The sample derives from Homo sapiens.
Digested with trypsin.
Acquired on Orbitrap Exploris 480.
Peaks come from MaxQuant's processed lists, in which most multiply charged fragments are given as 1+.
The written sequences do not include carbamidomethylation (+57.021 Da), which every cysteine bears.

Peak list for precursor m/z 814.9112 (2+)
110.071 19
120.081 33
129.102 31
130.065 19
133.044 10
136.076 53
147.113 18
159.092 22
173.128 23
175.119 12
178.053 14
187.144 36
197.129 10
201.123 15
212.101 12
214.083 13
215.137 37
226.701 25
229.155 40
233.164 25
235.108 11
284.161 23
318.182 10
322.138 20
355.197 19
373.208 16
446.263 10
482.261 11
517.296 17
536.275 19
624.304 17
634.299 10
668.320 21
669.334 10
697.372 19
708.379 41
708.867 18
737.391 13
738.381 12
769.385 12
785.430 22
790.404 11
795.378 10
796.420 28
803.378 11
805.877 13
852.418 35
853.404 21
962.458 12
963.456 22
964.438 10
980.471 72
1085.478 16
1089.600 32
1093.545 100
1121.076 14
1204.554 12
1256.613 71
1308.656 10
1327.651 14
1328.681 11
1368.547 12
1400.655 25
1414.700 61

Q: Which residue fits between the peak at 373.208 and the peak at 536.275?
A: Spacing 163.067 -> tyrosine (Y), residue mass 163.063.

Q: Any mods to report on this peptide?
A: The answer is no.

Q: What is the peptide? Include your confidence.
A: ITSAYLQDIENAYK
Assignment confidence: 99%

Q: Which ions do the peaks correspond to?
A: 129.102 -> y1-H2O, 136.076 -> Y immonium, 147.113 -> y1, 187.144 -> a2, 197.129 -> b2-H2O, 215.137 -> b2, 235.108 -> internal AY, 284.161 -> b3-H2O, 322.138 -> internal SAY, 355.197 -> b4-H2O, 373.208 -> b4, 536.275 -> b5, 624.304 -> y5, 737.391 -> y6, 852.418 -> y7, 962.458 -> y8-H2O, 963.456 -> y8-NH3, 980.471 -> y8, 1093.545 -> y9, 1256.613 -> y10, 1327.651 -> y11, 1414.700 -> y12

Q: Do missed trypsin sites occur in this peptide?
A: Zero.

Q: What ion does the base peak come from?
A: m/z 1093.545: y9, the last 9 residues (LQDIENAYK), charge 1+.

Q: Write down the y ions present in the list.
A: y1, y5, y6, y7, y8, y9, y10, y11 and y12.

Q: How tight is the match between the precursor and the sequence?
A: The deviation from the calculated m/z of 814.9120 is -0.9 ppm.